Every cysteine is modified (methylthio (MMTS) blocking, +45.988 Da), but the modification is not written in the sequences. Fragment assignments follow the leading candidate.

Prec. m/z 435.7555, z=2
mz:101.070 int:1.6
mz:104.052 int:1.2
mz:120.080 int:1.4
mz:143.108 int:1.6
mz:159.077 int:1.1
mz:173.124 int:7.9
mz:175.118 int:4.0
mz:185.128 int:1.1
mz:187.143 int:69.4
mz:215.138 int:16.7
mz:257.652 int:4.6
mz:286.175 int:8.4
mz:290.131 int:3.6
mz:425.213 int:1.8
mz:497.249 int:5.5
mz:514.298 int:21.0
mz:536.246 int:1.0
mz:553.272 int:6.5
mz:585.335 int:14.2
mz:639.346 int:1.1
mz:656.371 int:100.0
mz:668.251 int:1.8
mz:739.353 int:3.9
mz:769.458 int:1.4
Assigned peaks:
| m/z | ion |
|---|---|
| 175.118 | y1 |
| 185.128 | int. IA |
| 187.143 | a2 |
| 215.138 | b2 |
| 257.652 | y4^2 |
| 286.175 | b3 |
| 514.298 | y4 |
| 585.335 | y5 |
| 639.346 | y6-NH3 |
| 656.371 | y6 |
| 769.458 | y7 |
Hits:
  TIAAPIER 0.99
Theoretical neutral mass: 869.4971 Da; Matched intensity: 86%; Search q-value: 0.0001; Stretches of unproven order: P5-E7

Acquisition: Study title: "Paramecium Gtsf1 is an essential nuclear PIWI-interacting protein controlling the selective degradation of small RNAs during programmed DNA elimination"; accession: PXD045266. The sample was prepared from Paramecium triaurelia. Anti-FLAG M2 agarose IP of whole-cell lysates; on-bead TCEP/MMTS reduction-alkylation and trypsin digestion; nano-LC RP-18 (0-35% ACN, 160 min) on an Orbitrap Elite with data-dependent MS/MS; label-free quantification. The sample: strain: 51; material: whole cells; time: about 1.5 h before onset of autogamy; extract: anti-FLAG immunoprecipitation. Digestion protease: trypsin. Data acquired on LTQ Orbitrap Elite.